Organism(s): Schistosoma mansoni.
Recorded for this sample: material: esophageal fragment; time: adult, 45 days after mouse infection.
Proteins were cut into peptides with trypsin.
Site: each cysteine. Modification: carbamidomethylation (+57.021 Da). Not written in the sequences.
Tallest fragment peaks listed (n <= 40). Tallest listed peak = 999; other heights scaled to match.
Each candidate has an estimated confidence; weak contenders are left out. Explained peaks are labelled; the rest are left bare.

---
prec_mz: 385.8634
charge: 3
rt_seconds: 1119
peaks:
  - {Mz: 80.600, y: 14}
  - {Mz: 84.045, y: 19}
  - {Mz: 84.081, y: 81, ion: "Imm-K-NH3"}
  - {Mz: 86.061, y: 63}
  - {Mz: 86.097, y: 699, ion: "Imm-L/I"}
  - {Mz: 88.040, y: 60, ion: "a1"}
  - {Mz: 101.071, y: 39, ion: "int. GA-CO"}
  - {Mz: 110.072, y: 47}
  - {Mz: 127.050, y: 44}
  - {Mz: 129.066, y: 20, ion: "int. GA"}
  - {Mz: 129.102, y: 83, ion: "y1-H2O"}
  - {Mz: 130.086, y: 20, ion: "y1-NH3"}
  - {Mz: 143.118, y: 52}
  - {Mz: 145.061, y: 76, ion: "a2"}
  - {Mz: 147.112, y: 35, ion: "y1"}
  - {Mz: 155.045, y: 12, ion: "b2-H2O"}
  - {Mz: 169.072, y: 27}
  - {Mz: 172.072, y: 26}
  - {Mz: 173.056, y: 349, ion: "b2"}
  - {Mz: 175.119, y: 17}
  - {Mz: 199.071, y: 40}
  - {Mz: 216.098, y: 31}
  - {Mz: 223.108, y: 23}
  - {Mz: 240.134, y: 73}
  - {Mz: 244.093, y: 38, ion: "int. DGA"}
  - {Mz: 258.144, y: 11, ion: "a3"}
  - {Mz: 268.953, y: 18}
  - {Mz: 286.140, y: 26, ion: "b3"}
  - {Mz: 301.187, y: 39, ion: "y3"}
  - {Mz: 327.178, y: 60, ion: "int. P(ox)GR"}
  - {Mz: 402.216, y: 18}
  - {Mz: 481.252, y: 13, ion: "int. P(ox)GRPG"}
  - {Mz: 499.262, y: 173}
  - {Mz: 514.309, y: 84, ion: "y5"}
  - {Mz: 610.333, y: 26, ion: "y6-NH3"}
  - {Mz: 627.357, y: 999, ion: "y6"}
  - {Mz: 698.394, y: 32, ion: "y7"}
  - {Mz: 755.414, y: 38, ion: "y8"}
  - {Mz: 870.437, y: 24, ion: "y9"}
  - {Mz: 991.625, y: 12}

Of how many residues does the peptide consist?
The peptide is 12 residues long.

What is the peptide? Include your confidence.
DGIDGAP(ox)GRPGK
How sure: very likely, 90%

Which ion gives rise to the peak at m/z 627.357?
m/z 627.357 is y6: the last 6 residues (PGRPGK), charge 1+.